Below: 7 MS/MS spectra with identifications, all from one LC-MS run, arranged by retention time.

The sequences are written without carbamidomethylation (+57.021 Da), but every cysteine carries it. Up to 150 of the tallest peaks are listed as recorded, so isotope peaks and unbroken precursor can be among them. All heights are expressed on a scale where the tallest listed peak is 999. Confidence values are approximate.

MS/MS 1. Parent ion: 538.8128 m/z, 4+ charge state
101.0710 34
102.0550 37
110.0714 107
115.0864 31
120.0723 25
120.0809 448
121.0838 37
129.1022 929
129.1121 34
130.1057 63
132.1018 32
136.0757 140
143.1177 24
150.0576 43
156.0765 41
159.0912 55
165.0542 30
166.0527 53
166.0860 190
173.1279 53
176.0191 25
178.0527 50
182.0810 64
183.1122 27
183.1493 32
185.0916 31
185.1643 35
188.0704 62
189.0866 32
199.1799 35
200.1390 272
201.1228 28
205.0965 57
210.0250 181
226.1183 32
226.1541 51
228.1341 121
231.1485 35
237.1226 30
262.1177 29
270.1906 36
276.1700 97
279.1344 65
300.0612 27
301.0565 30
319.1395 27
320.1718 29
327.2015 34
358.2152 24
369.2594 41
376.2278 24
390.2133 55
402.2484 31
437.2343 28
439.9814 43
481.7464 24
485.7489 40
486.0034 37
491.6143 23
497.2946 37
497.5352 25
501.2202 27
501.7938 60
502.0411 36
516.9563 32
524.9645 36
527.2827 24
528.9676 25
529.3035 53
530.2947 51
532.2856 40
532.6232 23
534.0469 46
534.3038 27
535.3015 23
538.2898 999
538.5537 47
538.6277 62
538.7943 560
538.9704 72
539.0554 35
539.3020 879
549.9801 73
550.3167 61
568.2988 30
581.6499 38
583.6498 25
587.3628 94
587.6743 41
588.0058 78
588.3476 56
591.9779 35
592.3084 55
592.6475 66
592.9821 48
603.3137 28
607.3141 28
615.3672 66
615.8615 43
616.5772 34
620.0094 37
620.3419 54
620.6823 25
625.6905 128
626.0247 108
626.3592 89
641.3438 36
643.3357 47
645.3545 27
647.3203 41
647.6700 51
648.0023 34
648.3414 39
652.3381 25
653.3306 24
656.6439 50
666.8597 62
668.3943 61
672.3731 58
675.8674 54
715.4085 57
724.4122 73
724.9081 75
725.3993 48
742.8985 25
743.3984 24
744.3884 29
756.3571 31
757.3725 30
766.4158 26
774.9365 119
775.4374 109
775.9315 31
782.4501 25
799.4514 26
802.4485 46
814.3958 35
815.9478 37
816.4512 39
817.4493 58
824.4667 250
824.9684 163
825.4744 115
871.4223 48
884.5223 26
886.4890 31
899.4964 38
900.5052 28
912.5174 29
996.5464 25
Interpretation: FKNIVTPRTPPPSQGKGRGL with an M+2 precursor [99%]
PTMs: none
Explained intensity: 26%
Bonds covered: 14 of 19
Residues the ladder does not order: P7-T9, G15-K16, G17-G19
Peak labels: 132.1018 (y1+), 402.2484 (y4+), 587.3628 (y6+), 715.4085 (y7+), 358.2152 (y7++), 802.4485 (y8+), 899.4964 (y9+), 996.5464 (y10+), 724.4122 (y14++), 774.9365 (y15++), 516.9563 (y15+++), 824.4667 (y16++), 549.9801 (y16+++), 587.6743 (y17+++), 625.6905 (y18+++), 668.3943 (y19+++), 276.1700 (b2+), 390.2133 (b3+), 529.3035 (b9++), 766.4158 (y15-NH3++), 815.9478 (y16-NH3++), 534.0469 (prec-NH3++++), 327.2015 (int. NIV), 101.0710 (immonium Q), 120.0809 (immonium F), 129.1121 (immonium R), 121.0838 (immonium F iso1), 550.3167 (y16+++ iso1), 588.0058 (y17+++ iso1), 626.0247 (y18+++ iso1), 626.3592 (y18+++ iso2), 724.9081 (y14++ iso1), 775.4374 (y15++ iso1), 816.4512 (y16-NH3++ iso1), 824.9684 (y16++ iso1), 825.4744 (y16++ iso2), 900.5052 (y9+ iso1)

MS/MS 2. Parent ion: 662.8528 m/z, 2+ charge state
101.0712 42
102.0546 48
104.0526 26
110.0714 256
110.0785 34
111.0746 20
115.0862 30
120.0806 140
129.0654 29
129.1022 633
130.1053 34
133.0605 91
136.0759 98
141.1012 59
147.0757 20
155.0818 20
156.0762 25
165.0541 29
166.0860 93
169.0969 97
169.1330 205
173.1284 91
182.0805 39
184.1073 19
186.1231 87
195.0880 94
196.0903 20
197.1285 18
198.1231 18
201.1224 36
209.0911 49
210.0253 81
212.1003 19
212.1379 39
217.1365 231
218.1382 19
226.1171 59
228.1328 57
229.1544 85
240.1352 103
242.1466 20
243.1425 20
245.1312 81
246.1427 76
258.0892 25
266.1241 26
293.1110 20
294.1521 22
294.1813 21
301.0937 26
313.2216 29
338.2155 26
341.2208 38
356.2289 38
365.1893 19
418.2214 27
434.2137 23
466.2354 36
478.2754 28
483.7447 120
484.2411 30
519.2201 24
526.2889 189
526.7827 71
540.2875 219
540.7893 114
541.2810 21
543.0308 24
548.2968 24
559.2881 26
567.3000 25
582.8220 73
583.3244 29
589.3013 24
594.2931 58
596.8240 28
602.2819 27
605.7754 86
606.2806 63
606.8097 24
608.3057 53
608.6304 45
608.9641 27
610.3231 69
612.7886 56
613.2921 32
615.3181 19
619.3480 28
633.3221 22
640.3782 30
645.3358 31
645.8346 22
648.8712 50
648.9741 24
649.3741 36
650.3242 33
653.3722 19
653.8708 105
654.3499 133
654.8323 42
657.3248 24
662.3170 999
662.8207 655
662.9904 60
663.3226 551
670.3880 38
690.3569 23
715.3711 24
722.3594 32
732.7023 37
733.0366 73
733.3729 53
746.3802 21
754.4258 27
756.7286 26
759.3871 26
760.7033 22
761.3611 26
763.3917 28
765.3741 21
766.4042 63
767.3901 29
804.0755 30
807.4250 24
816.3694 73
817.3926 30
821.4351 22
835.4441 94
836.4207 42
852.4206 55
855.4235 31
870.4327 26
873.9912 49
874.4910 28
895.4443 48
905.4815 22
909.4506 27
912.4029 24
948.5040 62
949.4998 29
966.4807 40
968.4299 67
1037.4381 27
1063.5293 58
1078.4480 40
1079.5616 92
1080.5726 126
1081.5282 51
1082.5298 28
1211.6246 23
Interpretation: LMGKEGVHGGLIN [99%]
PTMs: none
Error: -4.4 ppm
Explained intensity: 22%
Bonds covered: 10 of 12
Termini: one end was not made by the enzyme
Residues the ladder does not order: G3-K4, G6-V7
Peak labels: 133.0605 (y1+), 246.1427 (y2+), 610.3231 (y6+), 766.4042 (y8+), 895.4443 (y9+), 1080.5726 (y11+), 1211.6246 (y12+), 245.1312 (b2+), 559.2881 (b5+), 715.3711 (b7+), 852.4206 (b8+), 909.4506 (b9+), 966.4807 (b10+), 483.7447 (b10++), 1079.5616 (b11+), 540.2875 (b11++), 596.8240 (b12++), 228.1328 (y2-H2O+), 1063.5293 (y11-NH3+), 541.2810 (b5-H2O+), 217.1365 (a2+), 654.3499 (prec-NH3++), 294.1521 (int. GVH), 365.1893 (int. HGGL), 102.0546 (immonium E), 104.0526 (immonium M), 110.0714 (immonium H), 111.0746 (immonium H iso1), 218.1382 (a2+ iso1), 540.7893 (b11++ iso1)

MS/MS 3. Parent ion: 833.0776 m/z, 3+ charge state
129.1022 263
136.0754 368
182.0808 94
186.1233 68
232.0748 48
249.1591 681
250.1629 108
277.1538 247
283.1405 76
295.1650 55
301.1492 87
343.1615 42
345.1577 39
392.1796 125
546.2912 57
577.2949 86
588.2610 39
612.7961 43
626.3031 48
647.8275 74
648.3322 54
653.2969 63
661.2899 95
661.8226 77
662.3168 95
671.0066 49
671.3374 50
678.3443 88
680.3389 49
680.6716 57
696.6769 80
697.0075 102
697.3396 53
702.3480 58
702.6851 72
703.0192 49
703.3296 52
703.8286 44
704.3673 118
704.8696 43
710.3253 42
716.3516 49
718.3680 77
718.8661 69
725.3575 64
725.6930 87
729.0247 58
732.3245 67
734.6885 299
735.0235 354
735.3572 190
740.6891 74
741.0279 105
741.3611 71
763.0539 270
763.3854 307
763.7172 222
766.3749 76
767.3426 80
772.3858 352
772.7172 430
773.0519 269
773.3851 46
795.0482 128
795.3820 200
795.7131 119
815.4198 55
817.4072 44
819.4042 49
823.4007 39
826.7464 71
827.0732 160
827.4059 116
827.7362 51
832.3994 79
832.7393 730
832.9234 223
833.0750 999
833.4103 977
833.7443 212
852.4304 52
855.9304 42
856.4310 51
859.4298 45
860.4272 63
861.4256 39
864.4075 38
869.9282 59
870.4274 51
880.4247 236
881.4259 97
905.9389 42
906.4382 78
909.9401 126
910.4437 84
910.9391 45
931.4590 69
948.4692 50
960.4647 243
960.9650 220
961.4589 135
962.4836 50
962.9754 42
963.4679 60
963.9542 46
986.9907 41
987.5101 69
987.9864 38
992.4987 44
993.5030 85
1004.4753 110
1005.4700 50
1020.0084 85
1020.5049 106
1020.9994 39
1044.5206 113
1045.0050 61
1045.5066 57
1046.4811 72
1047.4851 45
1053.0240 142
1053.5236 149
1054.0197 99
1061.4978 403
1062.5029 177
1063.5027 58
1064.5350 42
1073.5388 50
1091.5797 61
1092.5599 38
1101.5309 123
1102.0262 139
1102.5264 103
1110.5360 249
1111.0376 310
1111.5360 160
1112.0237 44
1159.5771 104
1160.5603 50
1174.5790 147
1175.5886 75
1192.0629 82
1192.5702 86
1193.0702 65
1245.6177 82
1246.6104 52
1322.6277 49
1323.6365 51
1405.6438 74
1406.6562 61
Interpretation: IYDGKTGEKVCALGGSKAHDGGIY with an M+1 precursor [99%]
PTMs: only the fixed ones
Explained intensity: 62%
Bonds covered: 19 of 23
Residues the ladder does not order: G4-K5, G7-E8, G15-S16
Peak labels: 182.0808 (y1+), 295.1650 (y2+), 661.2899 (y6+), 732.3245 (y7+), 860.4272 (y8+), 1004.4753 (y10+), 1061.4978 (y11+), 1174.5790 (y12+), 1245.6177 (y13+), 1405.6438 (y14+), 703.3296 (y14++), 909.9401 (y18++), 960.4647 (y19++), 1053.0240 (y21++), 702.3480 (y21+++), 1110.5360 (y22++), 740.6891 (y22+++), 1192.0629 (y23++), 795.0482 (y23+++), 277.1538 (b2+), 392.1796 (b3+), 577.2949 (b5+), 678.3443 (b6+), 864.4075 (b8+), 992.4987 (b9+), 1091.5797 (b10+), 546.2912 (b10++), 626.3031 (b11++), 1322.6277 (b12+), 661.8226 (b12++), 718.3680 (b13++), 986.9907 (b19++), 1044.5206 (b20++), 1101.5309 (b22++), 766.3749 (b15-H2O++), 249.1591 (a2+), 826.7464 (prec-H2O+++), 827.0732 (prec-NH3+++), 832.7393 (prec+++), 186.1233 (int. GK), 232.0748 (int. CA), 301.1492 (int. DGK), 343.1615 (int. DGGI), 345.1577 (int. CAL), 136.0754 (immonium Y), 250.1629 (a2+ iso1), 702.6851 (y21+++ iso1), 703.0192 (y21+++ iso2), 703.8286 (y14++ iso1), 718.8661 (b13++ iso1), 741.0279 (y22+++ iso1), 741.3611 (y22+++ iso2), 795.3820 (y23+++ iso1), 795.7131 (y23+++ iso2), 827.4059 (prec-NH3+++ iso1), 827.7362 (prec-NH3+++ iso2), 833.0750 (prec+++ iso1), 833.4103 (prec+++ iso2), 833.7443 (prec+++ iso3), 861.4256 (y8+ iso1), 910.4437 (y18++ iso1), 910.9391 (y18++ iso2), 960.9650 (y19++ iso1), 961.4589 (y19++ iso2), 993.5030 (b9+ iso1), 1005.4700 (y10+ iso1), 1053.5236 (y21++ iso1), 1054.0197 (y21++ iso2), 1062.5029 (y11+ iso1), 1063.5027 (y11+ iso2), 1102.0262 (b22++ iso1), 1102.5264 (b22++ iso2), 1111.0376 (y22++ iso1), 1111.5360 (y22++ iso2), 1175.5886 (y12+ iso1), 1192.5702 (y23++ iso1), 1193.0702 (y23++ iso2), 1246.6104 (y13+ iso1), 1323.6365 (b12+ iso1), 1406.6562 (y14+ iso1)

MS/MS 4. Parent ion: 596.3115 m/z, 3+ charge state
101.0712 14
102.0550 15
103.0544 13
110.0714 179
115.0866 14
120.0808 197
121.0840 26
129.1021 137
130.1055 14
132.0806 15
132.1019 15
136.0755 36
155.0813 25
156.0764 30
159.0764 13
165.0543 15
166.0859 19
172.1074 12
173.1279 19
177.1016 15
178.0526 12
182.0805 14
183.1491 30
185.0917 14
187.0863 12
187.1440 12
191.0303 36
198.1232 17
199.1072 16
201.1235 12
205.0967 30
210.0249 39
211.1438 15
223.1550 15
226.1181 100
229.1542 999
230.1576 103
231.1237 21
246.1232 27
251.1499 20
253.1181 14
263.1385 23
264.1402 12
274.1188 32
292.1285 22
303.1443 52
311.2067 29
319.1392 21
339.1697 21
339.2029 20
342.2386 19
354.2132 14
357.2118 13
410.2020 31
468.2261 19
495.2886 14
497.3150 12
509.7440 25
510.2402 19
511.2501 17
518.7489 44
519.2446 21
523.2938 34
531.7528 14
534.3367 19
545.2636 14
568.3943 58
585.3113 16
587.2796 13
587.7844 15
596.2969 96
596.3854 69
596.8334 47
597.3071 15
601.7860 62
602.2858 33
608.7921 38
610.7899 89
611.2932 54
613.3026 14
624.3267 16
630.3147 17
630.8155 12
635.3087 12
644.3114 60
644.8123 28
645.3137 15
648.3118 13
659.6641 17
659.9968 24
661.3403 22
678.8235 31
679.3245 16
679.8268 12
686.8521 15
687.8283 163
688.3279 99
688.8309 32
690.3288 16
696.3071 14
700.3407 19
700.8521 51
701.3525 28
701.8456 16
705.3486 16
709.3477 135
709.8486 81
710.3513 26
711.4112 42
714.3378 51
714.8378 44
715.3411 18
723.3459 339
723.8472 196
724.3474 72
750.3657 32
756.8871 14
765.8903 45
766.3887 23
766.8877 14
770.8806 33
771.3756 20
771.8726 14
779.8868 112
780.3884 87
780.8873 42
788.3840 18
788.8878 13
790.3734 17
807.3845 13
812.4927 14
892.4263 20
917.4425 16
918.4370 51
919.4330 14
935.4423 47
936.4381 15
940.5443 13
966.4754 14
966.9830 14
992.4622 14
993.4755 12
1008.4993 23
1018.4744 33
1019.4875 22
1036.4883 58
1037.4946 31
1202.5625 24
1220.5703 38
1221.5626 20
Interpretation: ASPGRGSHGQTPSPGALPL [99%]
PTMs: none
Error: +0.3 ppm
Explained intensity: 57%
Bonds covered: 11 of 18
Termini: one end was not made by the enzyme
Residues the ladder does not order: A1-S2, P3-S7, P12-S13, P14-G15
Peak labels: 132.1019 (y1+), 229.1542 (y2+), 342.2386 (y3+), 159.0764 (b2+), 613.3026 (b7+), 750.3657 (b8+), 807.3845 (b9+), 935.4423 (b10+), 468.2261 (b10++), 1036.4883 (b11+), 518.7489 (b11++), 1220.5703 (b13+), 610.7899 (b13++), 687.8283 (b15++), 723.3459 (b16++), 779.8868 (b17++), 211.1438 (y2-H2O+), 1018.4744 (b11-H2O+), 509.7440 (b11-H2O++), 1202.5625 (b13-H2O+), 601.7860 (b13-H2O++), 678.8235 (b15-H2O++), 714.3378 (b16-H2O++), 770.8806 (b17-H2O++), 585.3113 (a7+), 1008.4993 (a11+), 155.0813 (int. PG), 185.0917 (int. SP), 199.1072 (int. TP), 226.1181 (int. PGA), 339.2029 (int. PGAL), 410.2020 (int. PSPGA), 101.0712 (immonium Q), 110.0714 (immonium H), 230.1576 (y2+ iso1), 602.2858 (b13-H2O++ iso1), 611.2932 (b13++ iso1), 679.3245 (b15-H2O++ iso1), 679.8268 (b15-H2O++ iso2), 688.3279 (b15++ iso1), 688.8309 (b15++ iso2), 714.8378 (b16-H2O++ iso1), 715.3411 (b16-H2O++ iso2), 723.8472 (b16++ iso1), 724.3474 (b16++ iso2), 771.3756 (b17-H2O++ iso1), 771.8726 (b17-H2O++ iso2), 780.3884 (b17++ iso1), 780.8873 (b17++ iso2), 936.4381 (b10+ iso1), 1037.4946 (b11+ iso1)

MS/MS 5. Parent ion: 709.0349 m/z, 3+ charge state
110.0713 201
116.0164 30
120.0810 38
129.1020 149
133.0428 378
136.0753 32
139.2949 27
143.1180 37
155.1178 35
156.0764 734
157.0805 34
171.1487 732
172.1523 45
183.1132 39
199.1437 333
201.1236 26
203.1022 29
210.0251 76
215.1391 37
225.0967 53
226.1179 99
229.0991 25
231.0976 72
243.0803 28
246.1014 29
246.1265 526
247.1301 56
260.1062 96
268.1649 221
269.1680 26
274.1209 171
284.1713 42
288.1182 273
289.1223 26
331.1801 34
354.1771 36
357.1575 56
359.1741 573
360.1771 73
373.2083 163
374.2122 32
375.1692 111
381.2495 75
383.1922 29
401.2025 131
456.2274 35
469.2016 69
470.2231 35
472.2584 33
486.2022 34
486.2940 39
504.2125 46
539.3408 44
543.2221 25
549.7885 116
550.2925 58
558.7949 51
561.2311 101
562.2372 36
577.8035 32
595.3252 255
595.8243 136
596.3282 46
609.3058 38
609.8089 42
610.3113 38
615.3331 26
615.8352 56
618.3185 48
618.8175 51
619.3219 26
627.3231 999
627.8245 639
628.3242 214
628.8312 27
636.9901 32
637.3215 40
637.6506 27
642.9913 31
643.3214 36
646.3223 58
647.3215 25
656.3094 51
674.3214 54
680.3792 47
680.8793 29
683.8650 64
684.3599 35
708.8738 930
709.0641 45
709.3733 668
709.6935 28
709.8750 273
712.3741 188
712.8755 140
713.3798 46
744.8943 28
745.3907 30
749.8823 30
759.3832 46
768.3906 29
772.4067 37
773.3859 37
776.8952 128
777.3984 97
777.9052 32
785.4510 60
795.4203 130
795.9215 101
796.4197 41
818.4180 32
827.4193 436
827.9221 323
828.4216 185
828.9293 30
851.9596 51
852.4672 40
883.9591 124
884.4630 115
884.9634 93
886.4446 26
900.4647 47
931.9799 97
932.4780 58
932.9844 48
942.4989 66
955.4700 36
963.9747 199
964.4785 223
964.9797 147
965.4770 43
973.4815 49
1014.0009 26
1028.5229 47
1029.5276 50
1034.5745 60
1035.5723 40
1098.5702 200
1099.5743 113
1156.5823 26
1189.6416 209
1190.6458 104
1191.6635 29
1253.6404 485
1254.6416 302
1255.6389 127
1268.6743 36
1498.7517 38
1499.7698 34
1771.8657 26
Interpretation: VVCITEGIPQQDM[Oxidation]VRVKH [99%]
PTMs: oxidation on M13
Error: +0.4 ppm
Explained intensity: 72%
Bonds covered: 14 of 17
Termini: one end was not made by the enzyme
Residues the ladder does not order: M13-V14, R15-V16
Peak labels: 156.0764 (y1+), 284.1713 (y2+), 539.3408 (y4+), 785.4510 (y6+), 900.4647 (y7+), 1028.5229 (y8+), 1156.5823 (y9+), 1253.6404 (y10+), 627.3231 (y10++), 683.8650 (y11++), 712.3741 (y12++), 776.8952 (y13++), 827.4193 (y14++), 883.9591 (y15++), 963.9747 (y16++), 642.9913 (y16+++), 199.1437 (b2+), 359.1741 (b3+), 472.2584 (b4+), 1189.6416 (y10-CH4SO+), 595.3252 (y10-CH4SO++), 618.3185 (y10-H2O++), 680.3792 (y12-CH4SO++), 744.8943 (y13-CH4SO++), 768.3906 (y13-NH3++), 795.4203 (y14-CH4SO++), 818.4180 (y14-H2O++), 851.9596 (y15-CH4SO++), 931.9799 (y16-CH4SO++), 955.4700 (y16-NH3++), 171.1487 (a2+), 331.1801 (a3+), 203.1022 (int. TE-CO), 215.1391 (int. IT), 226.1179 (int. PQ), 231.0976 (int. TE), 246.1265 (int. CI-CO), 260.1062 (int. VC), 268.1649 (int. GIP), 274.1209 (int. CI), 288.1182 (int. TEG), 354.1771 (int. PQQ), 357.1575 (int. CIT-H2O), 375.1692 (int. CIT), 401.2025 (int. ITEG), 469.2016 (int. PQQD), 504.2125 (int. CITE), 110.0713 (immonium H), 133.0428 (immonium C(cam)), 157.0805 (y1+ iso1), 172.1523 (a2+ iso1), 247.1301 (int. CI-CO iso1), 269.1680 (int. GIP iso1), 289.1223 (int. TEG iso1), 360.1771 (b3+ iso1), 595.8243 (y10-CH4SO++ iso1), 596.3282 (y10-CH4SO++ iso2), 618.8175 (y10-H2O++ iso1), 619.3219 (y10-H2O++ iso2), 627.8245 (y10++ iso1), 628.3242 (y10++ iso2), 628.8312 (y10++ iso3), 643.3214 (y16+++ iso1), 680.8793 (y12-CH4SO++ iso1), 712.8755 (y12++ iso1), 713.3798 (y12++ iso2), 745.3907 (y13-CH4SO++ iso1), 777.3984 (y13++ iso1), 777.9052 (y13++ iso2), 795.9215 (y14-CH4SO++ iso1), 796.4197 (y14-CH4SO++ iso2), 827.9221 (y14++ iso1), 828.4216 (y14++ iso2), 828.9293 (y14++ iso3), 852.4672 (y15-CH4SO++ iso1), 884.4630 (y15++ iso1), 884.9634 (y15++ iso2), 932.4780 (y16-CH4SO++ iso1), 932.9844 (y16-CH4SO++ iso2), 964.4785 (y16++ iso1), 964.9797 (y16++ iso2), 965.4770 (y16++ iso3), 1029.5276 (y8+ iso1), 1190.6458 (y10-CH4SO+ iso1), 1254.6416 (y10+ iso1), 1255.6389 (y10+ iso2)

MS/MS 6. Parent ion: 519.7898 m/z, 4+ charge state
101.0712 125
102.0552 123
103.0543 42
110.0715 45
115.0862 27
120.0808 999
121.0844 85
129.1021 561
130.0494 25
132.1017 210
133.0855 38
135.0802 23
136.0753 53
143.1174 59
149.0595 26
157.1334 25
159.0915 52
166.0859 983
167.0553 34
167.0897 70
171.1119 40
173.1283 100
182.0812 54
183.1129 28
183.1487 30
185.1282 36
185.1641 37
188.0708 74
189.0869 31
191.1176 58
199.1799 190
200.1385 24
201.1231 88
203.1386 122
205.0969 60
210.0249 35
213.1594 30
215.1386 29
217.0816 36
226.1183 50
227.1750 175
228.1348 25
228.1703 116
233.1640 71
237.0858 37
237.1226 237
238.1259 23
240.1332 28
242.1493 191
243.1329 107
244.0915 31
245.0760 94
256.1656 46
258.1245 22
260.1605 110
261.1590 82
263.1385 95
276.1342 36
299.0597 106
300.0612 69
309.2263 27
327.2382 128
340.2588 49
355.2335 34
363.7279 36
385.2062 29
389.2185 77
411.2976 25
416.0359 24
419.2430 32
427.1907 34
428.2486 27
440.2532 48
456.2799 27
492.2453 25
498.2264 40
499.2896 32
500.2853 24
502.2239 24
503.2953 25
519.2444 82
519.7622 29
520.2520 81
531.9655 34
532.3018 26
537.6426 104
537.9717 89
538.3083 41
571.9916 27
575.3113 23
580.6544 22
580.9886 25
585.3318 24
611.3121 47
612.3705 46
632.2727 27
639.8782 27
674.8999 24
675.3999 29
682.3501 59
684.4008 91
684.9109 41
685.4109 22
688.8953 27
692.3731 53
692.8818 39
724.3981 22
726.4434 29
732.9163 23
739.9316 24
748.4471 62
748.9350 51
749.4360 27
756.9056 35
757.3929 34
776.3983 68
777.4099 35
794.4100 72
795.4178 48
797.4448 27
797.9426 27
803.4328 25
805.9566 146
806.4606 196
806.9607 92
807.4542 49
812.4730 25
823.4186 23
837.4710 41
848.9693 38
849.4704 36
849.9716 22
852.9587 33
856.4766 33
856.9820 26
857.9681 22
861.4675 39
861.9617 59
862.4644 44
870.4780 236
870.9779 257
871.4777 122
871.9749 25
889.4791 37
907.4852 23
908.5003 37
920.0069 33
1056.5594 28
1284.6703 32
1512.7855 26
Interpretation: VKVELDKKVQSLQDEVAF with an M+1 precursor [99%]
PTMs: none
Explained intensity: 43%
Bonds covered: 8 of 17
Residues the ladder does not order: V1-K2, L5-Q13
Peak labels: 166.0859 (y1+), 237.1226 (y2+), 228.1703 (b2+), 327.2382 (b3+), 456.2799 (b4+), 748.4471 (b13++), 805.9566 (b14++), 537.6426 (b14+++), 870.4780 (b15++), 580.6544 (b15+++), 920.0069 (b16++), 309.2263 (b3-H2O+), 739.9316 (b13-NH3++), 797.4448 (b14-NH3++), 861.4675 (b15-H2O++), 861.9617 (b15-NH3++), 428.2486 (int. VQSL), 101.0712 (immonium Q), 102.0552 (immonium E), 120.0808 (immonium F), 121.0844 (immonium F iso1), 167.0897 (y1+ iso1), 238.1259 (y2+ iso1), 537.9717 (b14+++ iso1), 538.3083 (b14+++ iso2), 580.9886 (b15+++ iso1), 797.9426 (b14-NH3++ iso1), 806.4606 (b14++ iso1), 806.9607 (b14++ iso2), 862.4644 (b15-NH3++ iso1), 870.9779 (b15++ iso1), 871.4777 (b15++ iso2), 871.9749 (b15++ iso3)

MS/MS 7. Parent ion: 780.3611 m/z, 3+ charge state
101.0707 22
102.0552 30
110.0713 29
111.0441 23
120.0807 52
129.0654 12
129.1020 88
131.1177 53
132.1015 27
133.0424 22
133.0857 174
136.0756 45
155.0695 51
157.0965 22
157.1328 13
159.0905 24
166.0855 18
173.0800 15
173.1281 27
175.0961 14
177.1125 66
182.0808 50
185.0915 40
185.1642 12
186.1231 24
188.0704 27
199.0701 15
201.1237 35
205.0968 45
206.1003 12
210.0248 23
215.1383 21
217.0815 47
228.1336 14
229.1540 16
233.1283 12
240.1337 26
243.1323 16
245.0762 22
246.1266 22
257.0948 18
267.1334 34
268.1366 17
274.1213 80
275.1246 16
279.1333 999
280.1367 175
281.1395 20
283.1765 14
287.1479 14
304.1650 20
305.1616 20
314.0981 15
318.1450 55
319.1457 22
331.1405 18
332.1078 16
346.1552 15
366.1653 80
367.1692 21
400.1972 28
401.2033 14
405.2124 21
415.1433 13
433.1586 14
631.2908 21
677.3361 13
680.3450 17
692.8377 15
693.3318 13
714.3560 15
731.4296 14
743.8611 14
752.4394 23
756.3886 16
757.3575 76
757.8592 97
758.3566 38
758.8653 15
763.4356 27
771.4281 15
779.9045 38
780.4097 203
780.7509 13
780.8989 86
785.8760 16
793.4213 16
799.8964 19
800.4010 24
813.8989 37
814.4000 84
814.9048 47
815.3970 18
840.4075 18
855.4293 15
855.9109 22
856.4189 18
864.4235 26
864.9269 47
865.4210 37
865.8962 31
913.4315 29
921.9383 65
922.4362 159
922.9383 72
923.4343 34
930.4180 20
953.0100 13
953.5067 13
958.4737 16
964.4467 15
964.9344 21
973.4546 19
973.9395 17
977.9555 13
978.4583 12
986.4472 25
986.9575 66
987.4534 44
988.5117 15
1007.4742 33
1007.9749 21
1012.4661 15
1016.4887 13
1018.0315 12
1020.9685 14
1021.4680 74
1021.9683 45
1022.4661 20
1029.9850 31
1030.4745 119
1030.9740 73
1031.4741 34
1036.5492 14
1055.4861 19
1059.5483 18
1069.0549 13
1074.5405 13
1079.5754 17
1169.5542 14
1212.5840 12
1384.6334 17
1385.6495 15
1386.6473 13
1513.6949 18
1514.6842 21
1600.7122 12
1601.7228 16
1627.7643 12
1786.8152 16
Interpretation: LCGKGDSSIRYFEITDESPY with an M+2 precursor [99%]
PTMs: only the fixed ones
Explained intensity: 54%
Bonds covered: 12 of 19
Residues the ladder does not order: L1-C2, K4-D6, S7-R10, Y11-F12
Peak labels: 182.0808 (y1+), 279.1333 (y2+), 366.1653 (y3+), 274.1213 (b2+), 331.1405 (b3+), 631.2908 (b6+), 1074.5405 (b10+), 692.8377 (b12++), 1513.6949 (b13+), 757.3575 (b13++), 813.8989 (b14++), 864.4235 (b15++), 921.9383 (b16++), 757.8592 (y12-H2O++), 855.9109 (b15-NH3++), 913.4315 (b16-NH3++), 1020.9685 (b18-H2O++), 1021.4680 (b18-NH3++), 246.1266 (a2+), 157.0965 (int. SP-CO), 173.1281 (int. SI-CO), 185.0915 (int. SP), 186.1231 (int. GK), 199.0701 (int. TD-H2O), 201.1237 (int. SI), 215.1383 (int. IT), 217.0815 (int. TD), 243.1323 (int. EI), 245.0762 (int. DE), 314.0981 (int. DES-H2O), 332.1078 (int. DES), 346.1552 (int. CGK), 433.1586 (int. TDES), 102.0552 (immonium E), 120.0807 (immonium F), 133.0424 (immonium C(cam)), 136.0756 (immonium Y), 275.1246 (b2+ iso1), 280.1367 (y2+ iso1), 281.1395 (y2+ iso2), 367.1692 (y3+ iso1), 758.3566 (y12-H2O++ iso1), 758.8653 (y12-H2O++ iso2), 814.4000 (b14++ iso1), 814.9048 (b14++ iso2), 856.4189 (b15-NH3++ iso1), 864.9269 (b15++ iso1), 865.4210 (b15++ iso2), 922.4362 (b16++ iso1), 922.9383 (b16++ iso2), 923.4343 (b16++ iso3), 1021.9683 (b18-NH3++ iso1), 1022.4661 (b18-NH3++ iso2)

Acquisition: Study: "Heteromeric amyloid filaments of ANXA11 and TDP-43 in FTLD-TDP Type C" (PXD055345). The sample was sourced from Homo sapiens. Conditions of this sample: material: prefrontal cortex, sarkosyl-insoluble filament extract; clinical group: FTLD-TDP type C; extract: sarkosyl-insoluble, chymotrypsin digest; fraction: 4. Digestion enzyme: chymotrypsin. Spectra from Q Exactive Plus, fragmentation method HCD.